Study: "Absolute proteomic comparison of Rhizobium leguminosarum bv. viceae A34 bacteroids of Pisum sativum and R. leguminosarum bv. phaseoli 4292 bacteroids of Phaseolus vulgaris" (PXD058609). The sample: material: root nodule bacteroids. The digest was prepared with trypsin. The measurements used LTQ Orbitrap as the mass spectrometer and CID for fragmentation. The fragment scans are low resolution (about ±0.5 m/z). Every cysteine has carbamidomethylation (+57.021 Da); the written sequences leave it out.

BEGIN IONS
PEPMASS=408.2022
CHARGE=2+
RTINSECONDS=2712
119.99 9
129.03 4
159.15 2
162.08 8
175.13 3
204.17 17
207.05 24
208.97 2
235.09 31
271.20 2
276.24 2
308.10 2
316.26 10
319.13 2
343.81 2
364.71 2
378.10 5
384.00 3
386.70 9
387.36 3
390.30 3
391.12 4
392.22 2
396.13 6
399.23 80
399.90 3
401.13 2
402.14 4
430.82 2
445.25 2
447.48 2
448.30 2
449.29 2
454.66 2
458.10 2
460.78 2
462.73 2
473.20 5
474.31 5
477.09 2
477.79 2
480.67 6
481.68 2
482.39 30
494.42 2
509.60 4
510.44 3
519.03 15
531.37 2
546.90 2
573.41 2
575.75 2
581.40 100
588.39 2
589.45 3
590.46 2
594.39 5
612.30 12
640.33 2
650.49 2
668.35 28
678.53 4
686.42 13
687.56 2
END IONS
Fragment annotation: 204.17: y2; 319.13: y3; 482.39: y4; 581.40: y5; 668.35: y6; 235.09: b2; 612.30: b5; 316.26: b3-H2O; 207.05: a2; 399.23: precursor-H2O 2+
Sequences that fit:
1. FSVYDGK | high
Mods: none | Chemical formula: C38H54N8O12 | Monoisotopic mass: 814.3861 Da | Precursor mass error: +4.6 ppm | Matched intensity: 64% | Measured neutral mass: 814.390 Da